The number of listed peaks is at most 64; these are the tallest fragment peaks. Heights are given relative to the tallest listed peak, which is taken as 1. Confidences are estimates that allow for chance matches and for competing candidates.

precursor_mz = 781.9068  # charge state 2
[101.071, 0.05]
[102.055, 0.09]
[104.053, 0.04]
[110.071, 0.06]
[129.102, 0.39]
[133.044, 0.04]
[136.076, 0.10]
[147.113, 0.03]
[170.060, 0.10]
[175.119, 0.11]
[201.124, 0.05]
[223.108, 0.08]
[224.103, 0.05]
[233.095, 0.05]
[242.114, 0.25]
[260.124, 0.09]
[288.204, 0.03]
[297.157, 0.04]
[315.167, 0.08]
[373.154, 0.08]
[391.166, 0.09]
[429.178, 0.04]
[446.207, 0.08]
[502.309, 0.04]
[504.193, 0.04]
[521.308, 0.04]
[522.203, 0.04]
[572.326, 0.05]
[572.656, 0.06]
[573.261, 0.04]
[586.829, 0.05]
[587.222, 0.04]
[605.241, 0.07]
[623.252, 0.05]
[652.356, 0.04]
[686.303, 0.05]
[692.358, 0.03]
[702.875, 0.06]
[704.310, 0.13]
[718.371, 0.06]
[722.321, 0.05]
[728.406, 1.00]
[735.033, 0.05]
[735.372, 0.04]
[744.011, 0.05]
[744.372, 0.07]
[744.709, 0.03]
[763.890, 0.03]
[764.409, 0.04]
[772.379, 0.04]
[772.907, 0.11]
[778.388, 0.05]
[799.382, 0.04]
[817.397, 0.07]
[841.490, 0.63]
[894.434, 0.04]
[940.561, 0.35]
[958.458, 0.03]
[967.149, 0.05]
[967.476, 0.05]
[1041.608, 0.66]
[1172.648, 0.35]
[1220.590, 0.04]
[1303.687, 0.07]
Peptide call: GTTMMTVLPEQAKR
Estimated probability: 99%
Modified residues: none | Calculated mass: 1561.7956 Da | Precursor mass error: +2.2 ppm | Share of listed intensity explained: 69% | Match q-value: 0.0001 | Stretches of unproven order: G1-T2, P9-E10, Q11-K13
Annotated peaks: 101.071 (Q immonium) | 102.055 (E immonium) | 104.053 (M immonium) | 175.119 (y1) | 201.124 (int TV) | 233.095 (int TM) | 242.114 (b3-H2O) | 260.124 (b3) | 373.154 (b4-H2O) | 391.166 (b4) | 502.309 (y4) | 504.193 (b5-H2O) | 521.308 (y9^2+) | 522.203 (b5) | 586.829 (y10^2+) | 605.241 (b6-H2O) | 623.252 (b6) | 652.356 (y11^2+) | 702.875 (y12^2+) | 704.310 (b7-H2O) | 722.321 (b7) | 728.406 (y6) | 772.907 (precursor-H2O^2+) | 817.397 (b8-H2O) | 841.490 (y7) | 940.561 (y8) | 1041.608 (y9) | 1172.648 (y10) | 1303.687 (y11)

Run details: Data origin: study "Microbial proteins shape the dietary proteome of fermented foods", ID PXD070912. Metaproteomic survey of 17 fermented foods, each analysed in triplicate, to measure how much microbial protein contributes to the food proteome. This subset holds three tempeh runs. Bead-beating lysis in 5% SDS, S-Trap digestion with trypsin, 1 µg peptides on 75 cm PepMap C18 nanoLC, 140 min gradient, Orbitrap Exploris 480 DDA top-15. Sample details: material: tempeh; extract: SDS lysate, S-Trap tryptic peptides. Digestion: trypsin. The spectra come from Orbitrap Exploris 480, and fragmentation was by HCD.